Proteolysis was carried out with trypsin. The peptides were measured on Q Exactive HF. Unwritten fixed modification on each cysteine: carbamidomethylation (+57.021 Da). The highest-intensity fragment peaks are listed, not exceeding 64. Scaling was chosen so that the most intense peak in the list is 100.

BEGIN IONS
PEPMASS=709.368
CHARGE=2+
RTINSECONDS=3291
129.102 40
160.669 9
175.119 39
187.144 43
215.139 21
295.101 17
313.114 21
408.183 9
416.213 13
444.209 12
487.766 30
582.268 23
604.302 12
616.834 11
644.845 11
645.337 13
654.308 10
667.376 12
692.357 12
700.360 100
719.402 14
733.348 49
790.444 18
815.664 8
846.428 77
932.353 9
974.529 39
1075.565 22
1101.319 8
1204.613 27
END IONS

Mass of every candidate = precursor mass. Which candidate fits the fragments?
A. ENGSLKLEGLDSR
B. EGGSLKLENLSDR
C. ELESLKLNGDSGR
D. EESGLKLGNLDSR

EGGSLKLENLSDR, labeled B. Matched b and y ions: 2 for A, 8 for B, 3 for C and 3 for D.

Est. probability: 99%
Fragment annotation: 700.360 is prec-H2O^2+; 846.428 is y7; 733.348 is y6; 175.119 is y1; 974.529 is y8; 487.766 is y8^2+; 313.114 is b4-H2O; 416.213 is a5; 667.376 is b7-H2O; 604.302 is y5; 444.209 is b5; 644.845 is y12^2+